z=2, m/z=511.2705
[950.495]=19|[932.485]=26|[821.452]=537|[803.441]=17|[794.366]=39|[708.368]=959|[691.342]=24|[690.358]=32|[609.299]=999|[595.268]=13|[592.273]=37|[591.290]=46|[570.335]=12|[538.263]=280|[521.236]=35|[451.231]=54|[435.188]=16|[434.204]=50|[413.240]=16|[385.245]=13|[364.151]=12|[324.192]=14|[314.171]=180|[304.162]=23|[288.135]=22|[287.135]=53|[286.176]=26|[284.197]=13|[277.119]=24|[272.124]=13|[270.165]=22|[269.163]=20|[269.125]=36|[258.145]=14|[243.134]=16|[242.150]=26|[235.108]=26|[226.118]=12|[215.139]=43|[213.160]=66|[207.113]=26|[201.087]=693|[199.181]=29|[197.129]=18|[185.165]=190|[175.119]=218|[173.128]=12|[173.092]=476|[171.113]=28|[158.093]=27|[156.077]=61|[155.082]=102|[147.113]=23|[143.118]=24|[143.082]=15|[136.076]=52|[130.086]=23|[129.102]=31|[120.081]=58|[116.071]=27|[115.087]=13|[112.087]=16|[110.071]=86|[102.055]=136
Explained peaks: 175.12 -> y1 +R, 304.16 -> y2 +E, 451.23 -> y3 +F, 538.26 -> y4 +S, 609.30 -> y5 +A, 708.37 -> y6 +V, 821.45 -> y7 +I, 950.50 -> y8 +E, 201.09 -> b2 +AE, 314.17 -> b3 +I, 413.24 -> b4 +V, 158.09 -> y1-NH3, 287.14 -> y2-NH3, 434.20 -> y3-NH3, 521.24 -> y4-NH3, 591.29 -> y5-H2O, 592.27 -> y5-NH3, 690.36 -> y6-H2O, 691.34 -> y6-NH3, 803.44 -> y7-H2O, 932.49 -> y8-H2O, 173.09 -> a2, 286.18 -> a3, 385.25 -> a4, 143.12 -> VA-CO internal, 171.11 -> VA internal, 185.17 -> IV-CO internal, 207.11 -> SF-CO internal, 213.16 -> IV internal, 215.14 -> EI-CO internal, 235.11 -> SF internal, 243.13 -> EI internal, 258.15 -> VAS internal, 277.12 -> FE internal, 284.20 -> IVA internal, 364.15 -> SFE internal, 435.19 -> ASFE internal, 102.06 -> E immonium, 112.09 -> R-NH3 immonium, 120.08 -> F immonium
Candidates, best first: {"AEIVASFER": "99%"}
Mods: none | Calculated mass: 1020.5240 Da | Mass error: +2.4 ppm | Share of listed intensity explained: 88% | Backbone bonds with an ion: 8 of 8 | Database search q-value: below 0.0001 | Neutral mass: 1020.526 Da

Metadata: The proteins were cleaved with trypsin. How were the ions fragmented? By HCD.